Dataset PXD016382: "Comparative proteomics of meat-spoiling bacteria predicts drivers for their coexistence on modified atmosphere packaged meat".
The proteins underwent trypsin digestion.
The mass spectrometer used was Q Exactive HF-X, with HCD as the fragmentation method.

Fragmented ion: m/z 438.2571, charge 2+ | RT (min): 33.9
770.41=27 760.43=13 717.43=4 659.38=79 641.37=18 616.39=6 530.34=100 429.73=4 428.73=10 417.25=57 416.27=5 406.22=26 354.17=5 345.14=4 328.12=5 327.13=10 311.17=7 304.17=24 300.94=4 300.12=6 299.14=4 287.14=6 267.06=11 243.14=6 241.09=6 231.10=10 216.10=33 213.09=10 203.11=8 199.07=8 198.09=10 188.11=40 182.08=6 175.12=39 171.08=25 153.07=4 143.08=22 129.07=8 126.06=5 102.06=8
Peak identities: y1 (175.12), y5 (616.39), y6 (717.43), precursor-NH3^2 (429.73)
Best candidate: ASTSLLQR
Posterior probability: 90%
Modified residues: none
Monoisotopic mass: 874.4872 Da
Precursor error: +14.2 ppm
Matched intensity: 8%
Bonds covered: 3 of 7
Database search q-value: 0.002
Precursor neutral mass: 874.500 Da
Order not fixed by the main ion series: A1-S2, S4-Q7